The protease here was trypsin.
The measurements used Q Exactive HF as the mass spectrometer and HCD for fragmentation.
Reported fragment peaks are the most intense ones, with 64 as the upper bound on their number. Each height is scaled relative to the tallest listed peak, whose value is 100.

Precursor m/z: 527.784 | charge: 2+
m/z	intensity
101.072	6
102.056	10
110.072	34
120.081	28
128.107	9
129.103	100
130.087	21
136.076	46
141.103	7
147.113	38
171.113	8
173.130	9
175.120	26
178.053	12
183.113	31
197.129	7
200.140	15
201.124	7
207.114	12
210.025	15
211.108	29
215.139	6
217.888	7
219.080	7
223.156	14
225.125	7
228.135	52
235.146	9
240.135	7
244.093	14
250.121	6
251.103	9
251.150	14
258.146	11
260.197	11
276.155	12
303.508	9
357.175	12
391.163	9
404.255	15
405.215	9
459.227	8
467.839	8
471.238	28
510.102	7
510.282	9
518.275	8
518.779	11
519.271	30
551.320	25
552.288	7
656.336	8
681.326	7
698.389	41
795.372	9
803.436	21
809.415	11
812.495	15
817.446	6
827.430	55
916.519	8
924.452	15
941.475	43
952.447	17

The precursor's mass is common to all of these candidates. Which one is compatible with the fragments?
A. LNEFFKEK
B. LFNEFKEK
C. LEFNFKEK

(A)
The b and y ion matches total 10 for A, 6 for B and 6 for C.

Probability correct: 99%
Ions assigned:
E immonium 102.056
F immonium 120.081
y1-H2O 129.103
y1-NH3 130.087
y1 147.113
a2 200.140
b2-NH3 211.108
b2 228.135
internal NE 244.093
y2-H2O 258.146
y2 276.155
b3 357.175
internal NEF 391.163
y3 404.255
y6-H2O++ 405.215
y7++ 471.238
prec-H2O++ 518.779
prec-NH3++ 519.271
y4 551.320
y5 698.389
y6-H2O 809.415
y6 827.430
y7-NH3 924.452
y7 941.475